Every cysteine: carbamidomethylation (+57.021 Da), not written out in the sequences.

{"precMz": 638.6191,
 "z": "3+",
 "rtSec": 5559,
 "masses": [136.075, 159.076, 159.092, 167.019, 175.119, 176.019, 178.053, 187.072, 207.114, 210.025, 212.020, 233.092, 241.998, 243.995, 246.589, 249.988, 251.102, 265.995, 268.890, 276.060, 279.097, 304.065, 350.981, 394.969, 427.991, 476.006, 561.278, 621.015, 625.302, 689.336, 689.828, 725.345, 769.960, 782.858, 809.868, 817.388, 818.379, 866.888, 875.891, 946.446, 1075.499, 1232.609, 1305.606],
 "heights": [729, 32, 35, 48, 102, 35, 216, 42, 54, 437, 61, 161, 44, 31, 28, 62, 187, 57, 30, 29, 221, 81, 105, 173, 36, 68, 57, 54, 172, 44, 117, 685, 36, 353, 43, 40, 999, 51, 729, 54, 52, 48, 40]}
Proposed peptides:
1) YDADAEFREQQWAER (0.99)
Monoisotopic mass: 1912.8340 Da; Error: +0.8 ppm; Matched intensity: 70%; Bonds covered: 11 of 14; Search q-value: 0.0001; Precursor neutral mass: 1912.835 Da
Ion assignments: y13²⁺ = 818.379 | immonium Y = 136.075 | y14²⁺ = 875.891 | y11²⁺ = 725.345 | y12²⁺ = 782.858 | b2 = 279.097 | a2 = 251.102 | y9²⁺ = 625.302 | y10²⁺ = 689.828 | y1 = 175.119 | y4 = 561.278 | y7 = 946.446 | y14-H2O²⁺ = 866.888 | y5 = 689.336 | y13-NH3²⁺ = 809.868 | int. DA = 187.072 | y6 = 817.388 | immonium W = 159.092 | int. DA-CO = 159.076

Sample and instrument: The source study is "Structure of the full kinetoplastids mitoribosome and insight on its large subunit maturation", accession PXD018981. The study covers Leishmania tarentolae and Trypanosoma cruzi cruzi. Protease: trypsin. The data come from Q Exactive.